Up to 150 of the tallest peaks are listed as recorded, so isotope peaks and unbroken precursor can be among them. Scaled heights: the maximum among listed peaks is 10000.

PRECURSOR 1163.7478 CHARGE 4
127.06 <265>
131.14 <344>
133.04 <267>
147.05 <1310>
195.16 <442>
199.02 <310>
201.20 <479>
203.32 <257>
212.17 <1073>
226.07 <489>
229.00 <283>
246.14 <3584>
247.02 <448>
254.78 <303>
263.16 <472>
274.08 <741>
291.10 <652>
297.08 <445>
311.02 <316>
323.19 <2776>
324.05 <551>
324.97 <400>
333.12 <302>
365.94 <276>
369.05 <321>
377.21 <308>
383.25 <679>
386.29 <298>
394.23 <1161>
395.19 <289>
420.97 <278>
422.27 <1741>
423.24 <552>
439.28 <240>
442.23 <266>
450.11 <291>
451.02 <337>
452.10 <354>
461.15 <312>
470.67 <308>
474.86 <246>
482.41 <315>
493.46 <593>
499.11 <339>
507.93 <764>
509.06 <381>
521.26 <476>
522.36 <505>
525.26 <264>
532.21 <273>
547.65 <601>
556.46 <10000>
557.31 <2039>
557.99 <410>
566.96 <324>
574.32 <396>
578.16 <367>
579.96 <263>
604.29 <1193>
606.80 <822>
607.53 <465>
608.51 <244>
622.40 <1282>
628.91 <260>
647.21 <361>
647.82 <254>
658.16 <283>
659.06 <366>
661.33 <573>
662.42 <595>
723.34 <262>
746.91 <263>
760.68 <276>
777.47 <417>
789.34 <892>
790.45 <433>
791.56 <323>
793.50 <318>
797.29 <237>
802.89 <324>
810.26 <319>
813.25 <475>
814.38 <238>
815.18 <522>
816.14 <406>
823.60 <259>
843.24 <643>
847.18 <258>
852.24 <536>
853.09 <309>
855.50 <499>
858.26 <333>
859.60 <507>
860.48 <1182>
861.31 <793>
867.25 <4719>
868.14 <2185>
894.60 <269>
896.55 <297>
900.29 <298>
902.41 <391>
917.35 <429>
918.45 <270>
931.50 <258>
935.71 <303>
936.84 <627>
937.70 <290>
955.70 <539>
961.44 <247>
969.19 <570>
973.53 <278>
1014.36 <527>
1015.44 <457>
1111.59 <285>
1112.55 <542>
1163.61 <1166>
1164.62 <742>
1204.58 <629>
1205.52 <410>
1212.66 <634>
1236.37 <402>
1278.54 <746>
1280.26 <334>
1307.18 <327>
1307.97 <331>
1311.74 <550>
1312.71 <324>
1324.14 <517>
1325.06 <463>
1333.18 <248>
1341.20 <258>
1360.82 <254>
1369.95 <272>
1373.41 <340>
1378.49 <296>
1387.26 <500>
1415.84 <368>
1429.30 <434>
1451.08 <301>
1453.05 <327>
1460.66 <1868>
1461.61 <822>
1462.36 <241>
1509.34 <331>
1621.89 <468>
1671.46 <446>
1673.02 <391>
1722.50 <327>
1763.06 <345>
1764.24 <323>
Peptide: C(+57.02)IPASFHC(+57.02)DEESDC(+57.02)PDRSDEFGC(+57.02)M(+15.99)PPQVVTPPQQSIQASR picked at isotope +1
Confidence: very low, 35%
What each peak is: y3 333.12 | y4 461.15 | y5 574.32 | y6 661.33 | y7 789.34 | y10 1111.59 | y10++ 556.46 | y11 1212.66 | y11++ 606.80 | y12 1311.74 | y16++ 867.25 | b2 274.08 | b4 442.23 | b7 813.25 | b8 973.53 | a1 133.04 | a2 246.14 | y7 13C 790.45 | b7 13C 814.38 | y12 13C 1312.71

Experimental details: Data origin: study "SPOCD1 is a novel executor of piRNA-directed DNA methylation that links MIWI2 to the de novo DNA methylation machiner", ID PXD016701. The sample was obtained from Mus musculus. The sample: material: foetal testis; time: embryonic day 16.5; genotype: wild type; treatment: benzonase; extract: anti-HA immunoprecipitation. The protein sample was treated with trypsin for digestion. Acquisition details: instrument Orbitrap Fusion Lumos, fragmentation HCD. The fragment scans are low resolution (about ±0.5 m/z).